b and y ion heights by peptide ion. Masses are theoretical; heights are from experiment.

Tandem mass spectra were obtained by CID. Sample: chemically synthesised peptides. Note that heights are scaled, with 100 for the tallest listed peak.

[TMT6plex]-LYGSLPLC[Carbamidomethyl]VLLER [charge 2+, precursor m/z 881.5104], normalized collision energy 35
343.2543,26 "b1"
417.2456,2 "y3"
506.3176,21 "b2"
530.3297,5 "y4"
563.3391,11 "b3"
629.3981,4 "y5"
650.3711,39 "b4"
763.4551,64 "b5"
789.4287,6 "y6"
860.5079,5 "b6"
902.5128,3 "y7"
973.5920,9 "b7"
999.5656,100 "y8"
1112.6497,19 "y9"
1133.6227,11 "b8"
1199.6816,18 "y10"
1232.6910,16 "b9"
1256.7031,56 "y11"
1345.7751,13 "b10"
1419.7665,77 "y12"
1458.8591,7 "b11"
1587.9017,19 "b12"

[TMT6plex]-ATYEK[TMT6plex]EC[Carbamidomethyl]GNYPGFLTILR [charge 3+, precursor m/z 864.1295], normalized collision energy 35
288.2030,2 "y2"
301.2073,6 "b1"
401.2871,3 "y3"
402.2550,5 "b2"
458.7844,2 "y8^2"
502.3347,5 "y4"
526.3130,11 "b5^2"
565.3184,7 "b3"
590.8344,28 "b6^2"
597.3375,1 "y10^2"
615.4188,6 "y5"
625.8482,4 "y11^2"
670.8497,16 "b7^2"
694.3609,16 "b4"
699.3604,13 "b8^2"
705.8635,4 "y12^2"
756.3818,84 "b9^2"
762.4872,6 "y6"
770.3848,2 "y13^2"
819.5087,13 "y7"
837.9135,100 "b10^2"
886.4399,2 "b11^2"
914.9506,16 "b12^2"
916.5615,73 "y8"
949.0138,38 "y14^2"
988.4849,28 "b13^2"
1013.5351,16 "y15^2"
1045.0269,26 "b14^2"
1051.6188,3 "b5"
1079.6248,17 "y9"
1095.0668,31 "y16^2"
1145.5906,35 "y17^2"
1152.0928,5 "b16^2"
1180.6614,18 "b6"
1193.6677,6 "y10"
1208.6348,28 "b17^2"
1250.6892,12 "y11"
1340.6920,1 "b7"
1410.7198,14 "y12"
1511.7565,3 "b9"
1539.7625,3 "y13"
1674.8198,5 "b10"

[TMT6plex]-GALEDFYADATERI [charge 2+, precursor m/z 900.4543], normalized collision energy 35
358.2288,8 "b2"
471.3128,12 "b3"
543.2667,4 "y9^2"
589.3304,54 "y5"
600.3555,17 "b4"
704.3574,4 "y6"
715.3824,67 "b5"
757.3621,33 "y13^2"
775.3945,4 "y7"
834.9070,100 "b13^2"
862.4508,17 "b6"
938.4578,4 "y8"
1025.5142,17 "b7"
1085.5262,67 "y9"
1096.5513,12 "b8"
1200.5531,17 "y10"
1211.5781,71 "b9"
1282.6154,8 "b10"
1329.5957,12 "y11"
1442.6798,8 "y12"
1512.7056,8 "b12"
1513.7169,8 "y13"

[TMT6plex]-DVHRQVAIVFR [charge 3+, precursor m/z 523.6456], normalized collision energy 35
175.1190,23 "y1"
267.6736,2 "y4^2"
291.1659,4 "b3^2"
303.1921,1 "y5^2"
322.1874,5 "y2"
345.1971,58 "b1"
352.7263,2 "y6^2"
369.2164,40 "b4^2"
416.7556,21 "y7^2"
421.2558,7 "y3"
433.2457,10 "b5^2"
444.2656,18 "b2"
482.7799,13 "b6^2"
494.8062,13 "y8^2"
534.3398,10 "y4"
563.3356,16 "y9^2"
574.8405,85 "b8^2"
581.3245,13 "b3"
605.3770,34 "y5"
612.8698,87 "y10^2"
624.3747,100 "b9^2"
697.9089,38 "b10^2"
704.4454,25 "y6"
832.5040,44 "y7"
1148.6737,1 "b8"

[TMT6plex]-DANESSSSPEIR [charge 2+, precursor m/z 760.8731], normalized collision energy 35
288.2030,66 "y2"
344.6848,1 "y6^2"
345.1971,33 "b1"
388.2009,6 "y7^2"
416.2343,11 "b2"
417.2456,2 "y3"
496.2382,1 "y9^2"
514.2984,17 "y4"
530.2772,22 "b3"
601.3304,10 "y5"
659.3198,50 "b4"
688.3624,10 "y6"
746.3518,29 "b5"
775.3945,11 "y7"
833.3839,16 "b6"
862.4265,59 "y8"
920.4159,20 "b7"
991.4691,16 "y9"
1007.4479,50 "b8"
1104.5006,2 "b9"
1105.5120,21 "y10"
1176.5491,42 "y11"
1233.5432,100 "b10"
1346.6273,21 "b11"

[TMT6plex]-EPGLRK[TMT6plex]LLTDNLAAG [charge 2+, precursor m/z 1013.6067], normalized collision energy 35
331.1976,1 "y4"
359.2128,4 "b1"
626.3711,1 "b4"
626.9107,2 "b7^2"
661.3151,1 "y7"
683.4528,5 "b8^2"
733.9766,4 "b9^2"
782.4722,11 "b5"
791.4901,100 "b10^2"
834.5039,38 "y14^2"
848.5115,26 "b11^2"
905.0535,17 "b12^2"
940.5721,46 "b13^2"
976.0907,29 "b14^2"
1244.7412,1 "y10"
1252.8142,1 "b7"
1365.8982,2 "b8"
1668.0006,5 "y14"